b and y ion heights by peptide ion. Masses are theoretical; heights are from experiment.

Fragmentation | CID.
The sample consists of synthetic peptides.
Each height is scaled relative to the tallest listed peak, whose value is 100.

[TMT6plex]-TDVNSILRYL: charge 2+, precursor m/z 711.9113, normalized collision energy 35
[
646.3640 | 100 "b9++"
977.5778 | 60 "y8"
446.2448 | 59 "b2"
564.8323 | 51 "b8++"
859.4723 | 19 "b6"
659.3562 | 17 "b4"
972.5563 | 16 "b7"
746.3882 | 14 "b5"
545.3132 | 11 "b3"
1092.6047 | 11 "y9"
878.5094 | 10 "y7"
677.4344 | 8 "y5"
564.3504 | 7 "y4"
764.4665 | 7 "y6"
331.2179 | 6 "b1"
546.8060 | 6 "y9++"
451.2664 | 5 "y3"
295.1652 | 3 "y2"
439.7584 | 2 "y7++"
489.2926 | 2 "y8++"
1128.6575 | 1 "b8"
]

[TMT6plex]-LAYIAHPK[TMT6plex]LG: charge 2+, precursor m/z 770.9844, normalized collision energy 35
[
643.4340 | 100 "y4"
898.5348 | 37 "b6"
690.4388 | 35 "b4"
577.3547 | 33 "b3"
676.9264 | 29 "b8++"
761.4759 | 25 "b5"
851.5300 | 25 "y6"
414.2914 | 17 "b2"
733.4684 | 17 "b9++"
964.6141 | 14 "y7"
1127.6775 | 13 "y8"
1198.7146 | 13 "y9"
343.2543 | 11 "b1"
780.4929 | 10 "y5"
546.3813 | 7 "y3"
599.8609 | 3 "y9++"
]

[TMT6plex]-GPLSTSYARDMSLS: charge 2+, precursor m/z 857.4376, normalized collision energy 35
[
639.3380 | 100 "b10++"
804.9163 | 62 "b13++"
748.3743 | 49 "b12++"
1427.6835 | 21 "y13"
1006.5406 | 20 "b8"
1217.5466 | 20 "y11"
581.8245 | 19 "b9++"
772.4402 | 17 "b6"
497.3285 | 16 "b3"
584.3605 | 16 "b4"
935.5035 | 16 "b7"
1029.4669 | 16 "y9"
704.8583 | 15 "b11++"
1130.5146 | 15 "y10"
287.1917 | 13 "b1"
685.4082 | 13 "b5"
779.3716 | 8 "y7"
942.4349 | 7 "y8"
708.3345 | 6 "y6"
665.8190 | 4 "y12++"
384.2444 | 3 "b2"
609.2770 | 3 "y11++"
1495.7412 | 3 "b12"
471.7211 | 2 "y8++"
714.3454 | 2 "y13++"
1277.6687 | 2 "b10"
1330.6307 | 2 "y12"
1408.7092 | 2 "b11"
515.2371 | 1 "y9++"
1162.6418 | 1 "b9"
]

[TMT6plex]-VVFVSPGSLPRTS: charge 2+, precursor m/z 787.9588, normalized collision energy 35
[
901.4738 | 100 "y9"
1246.6790 | 94 "y12"
1147.6106 | 84 "y11"
575.3754 | 79 "b3"
674.4438 | 70 "b4"
814.4418 | 63 "y8"
329.2386 | 60 "b1"
761.4759 | 59 "b5"
1000.5422 | 59 "y10"
428.3070 | 57 "b2"
684.9137 | 28 "b11++"
735.4375 | 27 "b12++"
1115.6663 | 15 "b9"
1002.5822 | 13 "b8"
460.2514 | 12 "y4"
717.3890 | 8 "y7"
915.5501 | 8 "b7"
330.6874 | 6 "y6++"
574.3090 | 6 "y11++"
573.3355 | 4 "y5"
660.3675 | 4 "y6"
858.5287 | 2 "b6"
359.1981 | 1 "y7++"
623.8431 | 1 "y12++"
]

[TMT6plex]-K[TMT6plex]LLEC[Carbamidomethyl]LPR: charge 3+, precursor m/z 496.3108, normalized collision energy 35
[
551.8384 | 100 "b5++"
471.8231 | 79 "b4++"
407.3018 | 68 "b3++"
608.3804 | 64 "b6++"
350.7597 | 48 "b2++"
656.9068 | 41 "b7++"
545.2864 | 37 "y4"
294.2177 | 29 "b1++"
674.3290 | 25 "y5"
787.4131 | 18 "y6"
175.1190 | 15 "y1"
272.1717 | 12 "y2"
900.4971 | 10 "y7"
587.4281 | 6 "b1"
385.2558 | 5 "y3"
394.2102 | 4 "y6++"
273.1469 | 2 "y4++"
337.6682 | 2 "y5++"
700.5121 | 2 "b2"
]

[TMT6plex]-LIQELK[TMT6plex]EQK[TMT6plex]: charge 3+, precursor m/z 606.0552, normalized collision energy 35
[
737.4557 | 100 "y8++"
552.3631 | 99 "y5++"
680.9136 | 59 "y7++"
656.9156 | 48 "b7++"
592.3943 | 44 "b6++"
343.2543 | 39 "b1"
713.4395 | 32 "b4"
720.9449 | 32 "b8++"
504.3343 | 29 "y2"
456.3383 | 26 "b2"
633.3769 | 25 "y3"
376.2757 | 23 "y1"
495.8210 | 22 "y4++"
616.8843 | 15 "y6++"
584.3969 | 13 "b3"
826.5236 | 9 "b5"
990.6348 | 2 "y4"
1312.8241 | 2 "b7"
1103.7189 | 1 "y5"
1183.7815 | 1 "b6"
1232.7615 | 1 "y6"
]

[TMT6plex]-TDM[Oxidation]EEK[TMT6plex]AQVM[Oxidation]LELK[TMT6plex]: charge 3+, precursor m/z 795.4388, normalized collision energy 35
[
722.3228 | 100 "b4"
753.8973 | 100 "b9++"
446.2448 | 67 "b2"
704.3632 | 67 "b8++"
731.4865 | 67 "y4"
970.0359 | 67 "y12++"
489.3598 | 33 "y2"
618.4024 | 33 "y3"
851.3654 | 33 "b5"
883.9571 | 33 "b11++"
]

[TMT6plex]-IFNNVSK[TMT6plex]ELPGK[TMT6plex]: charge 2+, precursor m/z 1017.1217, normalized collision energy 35
[
1503.8936 | 100 "b9"
530.3500 | 99 "y3"
1390.8094 | 64 "b8"
845.9982 | 40 "y11++"
1216.7666 | 36 "y7"
643.4340 | 34 "y4"
772.4766 | 26 "y5"
817.4769 | 25 "b5"
695.9084 | 24 "b8++"
718.4086 | 23 "b4"
376.2757 | 22 "y1"
752.4504 | 22 "b9++"
1261.7668 | 20 "b7"
1690.9893 | 17 "y11"
1315.8350 | 13 "y8"
1543.9208 | 10 "y10"
904.5090 | 9 "b6"
1429.8779 | 9 "y9"
715.4426 | 8 "y9++"
1129.7345 | 8 "y6"
490.3227 | 7 "b2"
829.4875 | 7 "b11++"
1657.9678 | 7 "b11"
343.2543 | 6 "b1"
604.3656 | 6 "b3"
608.8869 | 6 "y7++"
433.2972 | 5 "y2"
658.4211 | 2 "y8++"
800.9768 | 2 "b10++"
631.3871 | 1 "b7++"
]

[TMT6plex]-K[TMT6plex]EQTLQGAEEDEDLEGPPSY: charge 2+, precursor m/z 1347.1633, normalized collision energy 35
[
1087.5469 | 100 "b15++"
966.4836 | 78 "b13++"
1116.0576 | 42 "b16++"
844.5293 | 38 "b3"
1023.0256 | 30 "b14++"
1186.7196 | 25 "b6"
1687.8903 | 20 "b11"
463.2187 | 19 "y4"
1164.5840 | 16 "b17++"
1931.9598 | 16 "b13"
1058.6610 | 13 "b5"
1314.7782 | 13 "b8"
1256.6263 | 12 "b19++"
1443.8208 | 11 "b9"
908.9701 | 10 "b12++"
1572.8634 | 8 "b10"
716.4707 | 7 "b2"
786.9353 | 7 "b10++"
945.5770 | 7 "b4"
1243.7411 | 7 "b7"
520.2402 | 6 "y5"
1816.9329 | 6 "b12"
587.4281 | 5 "b1"
762.3668 | 4 "y7"
649.2828 | 2 "y6"
1006.4364 | 2 "y9"
1213.1104 | 2 "b18++"
1250.5059 | 1 "y11"
1507.6071 | 1 "y14"
]

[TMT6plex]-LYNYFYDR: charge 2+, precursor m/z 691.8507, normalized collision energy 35
[
1208.5825 | 100 "b7"
930.4922 | 52 "b5"
1040.4473 | 49 "y7"
783.4238 | 43 "b4"
620.3605 | 29 "b3"
343.2543 | 24 "b1"
877.3839 | 17 "y6"
1093.5555 | 16 "b6"
506.3176 | 14 "b2"
763.3409 | 9 "y5"
600.2776 | 8 "y4"
453.2092 | 4 "y3"
290.1459 | 2 "y2"
]

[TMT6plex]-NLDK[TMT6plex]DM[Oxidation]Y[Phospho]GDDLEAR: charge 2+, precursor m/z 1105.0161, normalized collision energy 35
[
1044.6090 | 100 "b5"
572.3242 | 74 "b3"
603.3097 | 58 "y5"
488.2827 | 48 "y4"
1165.4231 | 45 "y9"
1606.7224 | 35 "b9"
1637.7080 | 29 "y11"
819.3576 | 27 "y11++"
1017.9602 | 24 "b13++"
1721.7494 | 23 "b10"
876.8711 | 20 "y12++"
929.5820 | 16 "b4"
917.9203 | 13 "b11++"
1963.8761 | 12 "b12"
861.3784 | 7 "b10++"
933.4131 | 7 "y13++"
1018.3878 | 7 "y8"
718.3366 | 6 "y6"
746.3514 | 6 "b8++"
375.1987 | 5 "y3"
457.2972 | 5 "b2"
1191.6444 | 5 "b6"
1280.4501 | 5 "y10"
775.3581 | 4 "y7"
717.8406 | 3 "b7++"
803.8649 | 3 "b9++"
982.4417 | 3 "b12++"
1834.8335 | 3 "b11"
344.2131 | 2 "b1"
640.7287 | 2 "y10++"
1752.7349 | 2 "y12"
1865.8190 | 2 "y13"
388.1827 | 1 "y7++"
1434.6741 | 1 "b7"
]

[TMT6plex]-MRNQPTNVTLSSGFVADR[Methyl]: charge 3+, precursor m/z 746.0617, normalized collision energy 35
[
1024.5253 | 100 "b17++"
852.4210 | 66 "y8"
1066.5527 | 38 "y10"
636.3400 | 37 "b9++"
765.3890 | 34 "y7"
965.5051 | 31 "y9"
678.3569 | 29 "y6"
881.9590 | 28 "b14++"
808.4248 | 25 "b13++"
585.8162 | 24 "b8++"
692.8821 | 24 "b10++"
967.0118 | 22 "b16++"
931.4932 | 20 "b15++"
779.9141 | 13 "b12++"
479.2605 | 9 "b6++"
759.4133 | 9 "b4"
621.3355 | 8 "y5"
474.2671 | 7 "y4"
631.3547 | 7 "b3"
1165.6212 | 7 "y11"
1170.6251 | 7 "b8"
1071.5566 | 6 "b7"
380.2103 | 5 "b4++"
375.1987 | 4 "y3"
938.4872 | 4 "y17++"
957.5137 | 4 "b6"
1271.6727 | 4 "b9"
1279.6641 | 4 "y12"
316.1810 | 3 "b3++"
361.2107 | 3 "b1"
428.7367 | 3 "b5++"
690.8595 | 3 "y13++"
856.4661 | 3 "b5"
1384.7568 | 3 "b10"
304.1616 | 2 "y2"
517.3118 | 2 "b2"
533.7800 | 2 "y10++"
736.3981 | 2 "b11++"
1477.7645 | 2 "y14"
259.1595 | 1 "b2++"
640.3357 | 1 "y12++"
860.4366 | 1 "y16++"
]

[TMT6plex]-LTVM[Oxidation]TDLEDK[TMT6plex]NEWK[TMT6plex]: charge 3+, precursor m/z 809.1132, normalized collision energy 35
[
581.8528 | 100 "y5++"
760.4297 | 55 "y8++"
562.3550 | 18 "y2"
906.4804 | 18 "b6"
932.4923 | 18 "b12++"
1263.6340 | 18 "b9"
376.2757 | 9 "y1"
639.3663 | 9 "y6++"
868.4670 | 9 "y10++"
1042.0427 | 9 "y13++"
]